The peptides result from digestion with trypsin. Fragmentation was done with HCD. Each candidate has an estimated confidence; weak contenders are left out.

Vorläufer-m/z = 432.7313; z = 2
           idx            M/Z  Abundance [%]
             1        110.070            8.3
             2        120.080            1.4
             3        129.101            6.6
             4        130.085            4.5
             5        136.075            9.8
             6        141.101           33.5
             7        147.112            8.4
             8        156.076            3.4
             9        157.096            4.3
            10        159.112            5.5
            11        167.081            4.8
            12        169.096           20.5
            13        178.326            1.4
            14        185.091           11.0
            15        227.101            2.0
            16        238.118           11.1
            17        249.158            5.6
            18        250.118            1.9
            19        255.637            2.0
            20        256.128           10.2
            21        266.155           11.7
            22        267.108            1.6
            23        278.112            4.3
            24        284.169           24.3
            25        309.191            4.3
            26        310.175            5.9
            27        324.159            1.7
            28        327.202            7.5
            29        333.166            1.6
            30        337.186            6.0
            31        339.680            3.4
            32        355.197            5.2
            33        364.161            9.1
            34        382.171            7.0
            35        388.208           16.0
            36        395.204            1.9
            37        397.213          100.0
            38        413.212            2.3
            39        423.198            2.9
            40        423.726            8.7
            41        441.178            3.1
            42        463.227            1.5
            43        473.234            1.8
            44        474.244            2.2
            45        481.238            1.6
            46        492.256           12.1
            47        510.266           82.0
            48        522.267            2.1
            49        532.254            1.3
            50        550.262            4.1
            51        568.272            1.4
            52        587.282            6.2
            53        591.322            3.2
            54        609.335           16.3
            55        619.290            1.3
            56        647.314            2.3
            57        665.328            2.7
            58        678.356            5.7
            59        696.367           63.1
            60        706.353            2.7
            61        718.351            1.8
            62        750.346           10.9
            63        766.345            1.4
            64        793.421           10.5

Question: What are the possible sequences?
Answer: APSVPEHK
Estimated probability: 99%

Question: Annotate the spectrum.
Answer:
- y7²⁺, 397.213
- y4, 510.266
- y6, 696.367
- a2, 141.101
- y2, 284.169
- b2, 169.096
- y5, 609.335
- y7-H2O²⁺, 388.208
- y4-H2O, 492.256
- b3-H2O, 238.118
- int PS, 185.091
- y7, 793.421
- b3, 256.128
- int PEH, 364.161
- prec-H2O²⁺, 423.726
- y1, 147.112
- immonium H, 110.070
- a4, 327.202
- y1-H2O, 129.101
- b4-H2O, 337.186
- y6-H2O, 678.356
- b4, 355.197
- int PS-H2O, 167.081
- y1-NH3, 130.085
- int PS-CO, 157.096
- y6-H2O²⁺, 339.680
- y5-H2O, 591.322
- int PSVPEH, 647.314
- y3, 413.212
- int PE, 227.101
- y4²⁺, 255.637
- y3-H2O, 395.204
- b7, 718.351
- int EH, 267.108
- int VPEH, 463.227

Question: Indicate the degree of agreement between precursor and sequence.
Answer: Expected m/z 432.7323; deviation -2.4 ppm.

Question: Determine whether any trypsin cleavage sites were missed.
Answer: Missed cleavages: none.

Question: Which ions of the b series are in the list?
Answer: b2, b3, b4 and b7.

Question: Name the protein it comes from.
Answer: Ubiquitin-like domain-containing protein (FGENESH: predicted gene_17.10, A0A0K3CVG8, Rhodotorula toruloides), residues 183 to 190 (other genes whose proteins hold it: 1).